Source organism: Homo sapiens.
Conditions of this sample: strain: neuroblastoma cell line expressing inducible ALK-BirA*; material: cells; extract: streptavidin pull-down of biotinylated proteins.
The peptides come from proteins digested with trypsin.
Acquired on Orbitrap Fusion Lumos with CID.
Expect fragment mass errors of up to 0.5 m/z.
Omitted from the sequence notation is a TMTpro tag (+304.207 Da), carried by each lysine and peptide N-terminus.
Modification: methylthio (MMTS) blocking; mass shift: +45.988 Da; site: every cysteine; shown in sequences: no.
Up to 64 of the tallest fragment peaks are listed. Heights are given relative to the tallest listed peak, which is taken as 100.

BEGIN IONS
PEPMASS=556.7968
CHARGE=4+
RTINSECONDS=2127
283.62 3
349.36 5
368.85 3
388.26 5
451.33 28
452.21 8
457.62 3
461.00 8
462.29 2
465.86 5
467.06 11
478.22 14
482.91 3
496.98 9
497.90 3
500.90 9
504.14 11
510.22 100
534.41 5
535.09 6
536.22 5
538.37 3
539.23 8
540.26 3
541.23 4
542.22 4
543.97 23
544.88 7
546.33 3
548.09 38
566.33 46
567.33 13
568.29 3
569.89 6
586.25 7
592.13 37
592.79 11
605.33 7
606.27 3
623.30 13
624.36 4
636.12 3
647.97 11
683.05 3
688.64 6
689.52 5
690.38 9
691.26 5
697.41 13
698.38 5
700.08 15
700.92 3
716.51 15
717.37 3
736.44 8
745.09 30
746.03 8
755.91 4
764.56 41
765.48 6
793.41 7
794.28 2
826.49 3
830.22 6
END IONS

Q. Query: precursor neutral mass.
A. Neutral mass = 4 × (m/z − 1.00728) = 2223.158 Da.

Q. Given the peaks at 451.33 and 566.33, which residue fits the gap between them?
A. Observed 115.00, residue mass 115.03, matched to aspartate (D).

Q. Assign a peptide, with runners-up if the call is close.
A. SSGSLGHRPSQEMDK (99%)

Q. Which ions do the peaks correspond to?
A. b12^3+ = 510.22, y2 = 566.33, b12^2+ = 764.56, y10^2+ = 745.09, y1 = 451.33, b8^2+ = 543.97, b11^2+ = 700.08, y9^2+ = 716.51, y9^3+ or y5^2+ = 478.22, b4 = 623.30, y2 isotope = 567.33, y3 = 697.41, b11^3+ = 467.06, y8^2+ = 647.97, b9^2+ = 592.79, y10^3+ = 496.98, b5 = 736.44, y1 isotope = 452.21, b6 = 793.41, b4-H2O = 605.33, y7^2+ = 569.89, y3 isotope = 698.38, b4 isotope = 624.36, b4-H2O isotope = 606.27, y4 = 826.49, b6 isotope = 794.28